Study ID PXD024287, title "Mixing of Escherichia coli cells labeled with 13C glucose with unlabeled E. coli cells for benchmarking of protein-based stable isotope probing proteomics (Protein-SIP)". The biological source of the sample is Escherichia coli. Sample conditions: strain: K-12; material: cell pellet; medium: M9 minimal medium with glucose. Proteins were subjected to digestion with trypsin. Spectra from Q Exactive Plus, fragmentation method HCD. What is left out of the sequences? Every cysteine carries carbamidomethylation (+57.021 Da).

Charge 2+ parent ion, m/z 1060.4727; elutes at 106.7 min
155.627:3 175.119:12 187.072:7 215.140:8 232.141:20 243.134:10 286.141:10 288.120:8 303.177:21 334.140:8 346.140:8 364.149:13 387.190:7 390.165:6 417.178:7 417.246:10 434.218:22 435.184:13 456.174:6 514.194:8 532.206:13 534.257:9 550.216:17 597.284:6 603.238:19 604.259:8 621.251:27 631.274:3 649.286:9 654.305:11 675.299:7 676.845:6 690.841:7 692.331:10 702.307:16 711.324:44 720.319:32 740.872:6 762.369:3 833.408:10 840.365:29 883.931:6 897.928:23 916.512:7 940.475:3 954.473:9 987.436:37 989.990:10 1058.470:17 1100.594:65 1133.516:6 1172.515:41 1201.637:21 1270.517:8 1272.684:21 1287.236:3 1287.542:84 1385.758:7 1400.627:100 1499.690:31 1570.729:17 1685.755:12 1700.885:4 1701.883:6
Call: ADFTDAVIDNAFEGGYMAGR, 99%
Mods: none
Backbone bonds with an ion: 18 of 19
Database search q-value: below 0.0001
From protein: HTH-type transcriptional repressor PurR (purR, P0ACP8)
Organism: Escherichia coli
Observed mass: 2118.931 Da
Order not shown by the fragments: A1-D2
Assignments: {"y(1)": 175.119, "b(2)": 187.072, "y(2)": 232.141, "internal-DAV": 286.141, "internal-TDA": 288.120, "y(3)": 303.177, "b(3)": 334.140, "internal-DFT-H2O": 346.140, "internal-DFT": 364.149, "internal-TDAV": 387.190, "b(4)-H2O": 417.178, "y(4)": 434.218, "b(4)": 435.184, "b(5)-H2O": 532.206, "b(5)": 550.216, "y(5)": 597.284, "b(6)-H2O": 603.238, "b(6)": 621.251, "y(6)": 654.305, "b(7)-H2O": 702.307, "y(7)": 711.324, "b(7)": 720.319, "b(8)": 833.408, "y(8)": 840.365, "y(9)": 987.436, "y(10)": 1058.470, "b(11)": 1133.516, "y(11)": 1172.515, "y(12)-NH3": 1270.517, "y(12)": 1287.542, "y(13)": 1400.627, "y(14)": 1499.690, "y(15)": 1570.729, "y(16)": 1685.755}
Probable second peptide in the scan: ELLTQMGHLYGHVADELATPSSAILDIER, charge 3, m/z 1060.54; its peaks: b(2) 243.134, y(3) 417.246, y(8) 916.512, y(10) 1100.594, y(11) 1201.637, y(12) 1272.684, y(13) 1385.758